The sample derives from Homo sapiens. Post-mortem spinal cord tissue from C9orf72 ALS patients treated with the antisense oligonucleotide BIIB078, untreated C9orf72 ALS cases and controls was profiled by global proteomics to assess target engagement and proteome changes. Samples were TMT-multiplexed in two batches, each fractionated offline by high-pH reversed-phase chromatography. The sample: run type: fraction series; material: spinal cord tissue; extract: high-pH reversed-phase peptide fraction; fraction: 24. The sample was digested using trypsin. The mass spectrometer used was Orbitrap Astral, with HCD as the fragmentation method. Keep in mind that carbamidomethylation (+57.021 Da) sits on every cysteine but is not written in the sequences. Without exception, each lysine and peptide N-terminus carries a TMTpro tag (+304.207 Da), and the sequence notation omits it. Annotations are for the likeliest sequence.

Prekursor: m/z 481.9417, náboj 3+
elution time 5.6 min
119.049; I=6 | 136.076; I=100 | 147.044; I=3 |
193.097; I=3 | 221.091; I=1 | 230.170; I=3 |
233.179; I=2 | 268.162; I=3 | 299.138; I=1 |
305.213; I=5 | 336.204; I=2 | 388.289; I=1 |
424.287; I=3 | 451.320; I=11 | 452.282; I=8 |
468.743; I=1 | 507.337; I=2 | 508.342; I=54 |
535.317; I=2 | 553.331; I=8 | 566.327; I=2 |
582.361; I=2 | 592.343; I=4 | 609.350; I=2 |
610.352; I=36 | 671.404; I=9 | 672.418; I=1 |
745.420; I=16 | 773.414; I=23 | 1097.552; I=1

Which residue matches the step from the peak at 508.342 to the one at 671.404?
Peak-to-peak difference 163.062; matches tyrosine (Y), residue mass 163.063.

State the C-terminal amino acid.
Lysine, K.

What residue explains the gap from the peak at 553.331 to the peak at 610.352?
Delta = 57.021; match: glycine (G) (residue mass 57.021).

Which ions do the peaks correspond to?
  451.320 y1 +K
  508.342 y2 +G
  671.404 y3 +Y
  336.204 y3++
  452.282 b1 +F
  553.331 b2 +T
  610.352 b3 +G
  773.414 b4 +Y
  535.317 b2-H2O
  592.343 b3-H2O
  424.287 a1
  582.361 a3
  745.420 a4
  193.097 int GY-CO
  221.091 int GY
  136.076 imm(Y)
  305.213 intact tag

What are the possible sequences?
FTGYYGK
Confidence in the match: 99%

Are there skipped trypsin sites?
There are none.